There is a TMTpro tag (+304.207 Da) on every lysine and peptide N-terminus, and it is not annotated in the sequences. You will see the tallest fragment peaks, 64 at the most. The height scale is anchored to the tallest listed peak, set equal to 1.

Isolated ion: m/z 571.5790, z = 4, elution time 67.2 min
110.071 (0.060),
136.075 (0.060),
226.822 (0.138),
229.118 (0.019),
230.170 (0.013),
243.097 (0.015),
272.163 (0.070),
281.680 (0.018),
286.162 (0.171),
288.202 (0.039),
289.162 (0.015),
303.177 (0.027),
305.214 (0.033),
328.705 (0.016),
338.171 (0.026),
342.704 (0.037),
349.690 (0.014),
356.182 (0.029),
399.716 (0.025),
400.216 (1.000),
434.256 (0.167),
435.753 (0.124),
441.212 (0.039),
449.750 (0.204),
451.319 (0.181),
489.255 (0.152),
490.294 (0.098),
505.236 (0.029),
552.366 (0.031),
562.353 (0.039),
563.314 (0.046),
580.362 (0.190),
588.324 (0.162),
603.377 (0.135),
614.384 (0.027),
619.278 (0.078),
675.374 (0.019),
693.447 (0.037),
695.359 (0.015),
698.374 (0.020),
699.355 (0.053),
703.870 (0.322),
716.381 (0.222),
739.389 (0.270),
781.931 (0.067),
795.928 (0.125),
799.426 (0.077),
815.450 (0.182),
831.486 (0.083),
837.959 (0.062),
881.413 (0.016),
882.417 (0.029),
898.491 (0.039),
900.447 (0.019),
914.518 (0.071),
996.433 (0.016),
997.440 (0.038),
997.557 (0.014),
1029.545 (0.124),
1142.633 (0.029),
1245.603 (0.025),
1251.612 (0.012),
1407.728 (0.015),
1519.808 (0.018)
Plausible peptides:
  QGANPYRVTDALIEK [99%]
Mods: only the fixed ones
Calculated mass: 2282.2880 Da
Matched intensity: 25%
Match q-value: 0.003
From protein: Elongation factor G 2 (fusA2, Q6MP77)
Protein positions: 143-157
Neutral mass: 2282.287 Da
Order taken from the database: Q1-G2, A3-N4, P5-D10
Fragment matches:
m/z 136.075: immonium Y
m/z 281.680: y(2)-H2O^2
m/z 305.214: tag ion
m/z 451.319: y(1)
m/z 490.294: b(2)
m/z 562.353: y(2)-H2O
m/z 580.362: y(2)
m/z 675.374: b(4)
m/z 693.447: y(3)
m/z 695.359: b(10)-NH3^2
m/z 703.870: b(10)^2
m/z 739.389: b(11)^2
m/z 795.928: b(12)^2
Further peaks fit a co-eluting peptide: EHLDVVQVWAGR, 3+, precursor 571.65. Ions: y(3) 303.177, y(4) 489.255, y(5) 588.324, y(6) 716.381, b(4) 799.426, y(7) 815.450, b(5) 898.491, y(8) 914.518, b(6) 997.557, y(9) 1029.545, y(10) 1142.633

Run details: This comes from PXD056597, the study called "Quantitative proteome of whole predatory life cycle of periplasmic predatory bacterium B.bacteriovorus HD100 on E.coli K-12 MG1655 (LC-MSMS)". The sample under study is from Bdellovibrio bacteriovorus HD100. The proteins had been digested by trypsin. The instrument was Orbitrap Fusion Lumos.